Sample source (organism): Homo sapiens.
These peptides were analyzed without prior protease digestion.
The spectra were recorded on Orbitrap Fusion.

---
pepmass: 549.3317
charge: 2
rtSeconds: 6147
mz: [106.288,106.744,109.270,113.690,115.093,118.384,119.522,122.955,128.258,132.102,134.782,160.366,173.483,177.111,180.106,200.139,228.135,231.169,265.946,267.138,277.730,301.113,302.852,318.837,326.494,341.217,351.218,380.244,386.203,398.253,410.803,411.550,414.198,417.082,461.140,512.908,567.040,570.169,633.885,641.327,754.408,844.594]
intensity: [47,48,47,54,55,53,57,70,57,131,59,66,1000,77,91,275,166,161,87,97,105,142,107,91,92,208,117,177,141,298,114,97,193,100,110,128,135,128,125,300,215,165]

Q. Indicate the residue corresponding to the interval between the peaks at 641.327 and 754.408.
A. The observed gap, 113.081, agrees with the residue mass of leucine or isoleucine (L/I), 113.084.

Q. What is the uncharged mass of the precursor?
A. From (m/z − 1.00728) × 2 we get 1096.649 Da.

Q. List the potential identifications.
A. NLIGGADIIVI, probability 99%

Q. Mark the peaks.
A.
- 132.102: y1
- 200.139: a2
- 228.135: b2
- 231.169: y2
- 301.113: internal-GGAD
- 341.217: b3
- 641.327: b7
- 754.408: b8

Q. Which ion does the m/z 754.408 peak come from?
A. The peak at m/z 754.408 comes from b8, that is, the first 8 residues (NLIGGADI), charge 1+.